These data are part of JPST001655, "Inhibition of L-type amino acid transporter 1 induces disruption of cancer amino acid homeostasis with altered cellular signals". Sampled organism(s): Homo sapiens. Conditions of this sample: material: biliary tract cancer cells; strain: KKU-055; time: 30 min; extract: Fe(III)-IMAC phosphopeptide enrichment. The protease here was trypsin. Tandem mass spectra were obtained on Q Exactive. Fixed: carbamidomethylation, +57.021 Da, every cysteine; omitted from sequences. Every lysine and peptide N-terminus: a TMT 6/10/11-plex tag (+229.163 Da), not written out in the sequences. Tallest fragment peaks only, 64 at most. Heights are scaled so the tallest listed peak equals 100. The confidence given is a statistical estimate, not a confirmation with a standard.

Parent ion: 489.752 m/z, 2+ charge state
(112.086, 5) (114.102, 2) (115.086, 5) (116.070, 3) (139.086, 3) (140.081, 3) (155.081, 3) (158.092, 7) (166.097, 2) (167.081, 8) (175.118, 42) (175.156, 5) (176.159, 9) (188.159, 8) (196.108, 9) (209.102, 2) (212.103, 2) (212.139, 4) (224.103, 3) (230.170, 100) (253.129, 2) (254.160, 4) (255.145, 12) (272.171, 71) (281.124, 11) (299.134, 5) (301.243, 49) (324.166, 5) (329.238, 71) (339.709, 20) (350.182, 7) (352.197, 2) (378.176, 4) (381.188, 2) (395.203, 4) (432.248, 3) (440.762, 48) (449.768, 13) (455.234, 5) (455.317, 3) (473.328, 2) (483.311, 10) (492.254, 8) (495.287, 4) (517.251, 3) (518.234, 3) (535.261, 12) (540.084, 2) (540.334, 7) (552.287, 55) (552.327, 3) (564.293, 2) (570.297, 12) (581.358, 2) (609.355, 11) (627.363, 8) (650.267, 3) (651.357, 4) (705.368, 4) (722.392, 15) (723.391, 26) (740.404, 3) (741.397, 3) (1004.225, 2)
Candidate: VPGGS[Phospho]PR (prob. 0.99)
Modifications: phosphorylation on S5; Elemental formula: C36[13C]4H69N11[15N]O14P; Matched intensity: 66%; Backbone bonds with an ion: 5 of 6; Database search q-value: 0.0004; Precursor neutral mass: 977.489 Da; Order taken from the database: P2-G3
Annotation: [(112.086, "immonium R-NH3"), (155.081, "internal PG"), (158.092, "y1-NH3"), (175.118, "y1"), (212.103, "internal PGG"), (230.170, "whole tag"), (254.160, "y2-H2O"), (255.145, "y2-NH3"), (272.171, "y2"), (301.243, "a1"), (329.238, "b1"), (440.762, "precursor-H3PO4^2+"), (455.234, "y5-H3PO4"), (455.317, "a3"), (483.311, "b3"), (540.334, "b4"), (552.287, "y6-H3PO4"), (609.355, "b5-H3PO4"), (650.267, "y6")]